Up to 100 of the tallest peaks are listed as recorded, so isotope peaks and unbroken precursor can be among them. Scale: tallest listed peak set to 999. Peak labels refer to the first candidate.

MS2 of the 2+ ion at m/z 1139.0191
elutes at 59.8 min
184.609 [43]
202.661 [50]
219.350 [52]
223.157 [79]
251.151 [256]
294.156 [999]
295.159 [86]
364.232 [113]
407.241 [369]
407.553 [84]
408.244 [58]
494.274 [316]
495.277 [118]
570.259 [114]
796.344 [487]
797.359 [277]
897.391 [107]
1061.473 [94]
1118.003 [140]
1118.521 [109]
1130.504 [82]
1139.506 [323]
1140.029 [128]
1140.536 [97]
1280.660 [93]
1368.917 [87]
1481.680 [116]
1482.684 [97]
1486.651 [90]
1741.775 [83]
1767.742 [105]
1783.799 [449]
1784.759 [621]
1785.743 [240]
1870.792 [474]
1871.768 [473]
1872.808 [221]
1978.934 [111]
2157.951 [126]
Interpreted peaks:
* 570.259 = y4
* 796.344 = y6
* 897.391 = y7
* 1870.792 = y16
* 294.156 = b2
* 407.241 = b3
* 494.274 = b4
* 1481.680 = b13
* 1130.504 = p-NH3^2+
* 223.157 = int HI-CO
* 251.151 = int HI
* 295.159 = b2 isotope
* 408.244 = b3 isotope
* 495.277 = b4 isotope
* 1482.684 = b13 isotope
Candidate: [Carbamyl]-LHISPSNMTNQNTPEYMEK, probability 0.90
PTMs: carbamylation on the N-terminus
Elemental formula: C95H149N27O34S2
Calculated mass: 2276.0202 Da
Bonds covered: 6 of 18
Neutral mass: 2276.024 Da
Order not shown by the fragments: L1-H2, P5-N12, P14-E15, Y16-K19

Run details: The specimen is from Homo sapiens. Recorded for this sample: strain: U2OS; treatment: hydroxyurea; time: 2 h; extract: His10-SUMO-2 conjugate purification (denaturing). The digestion used trypsin. The peptide ions were fragmented by HCD.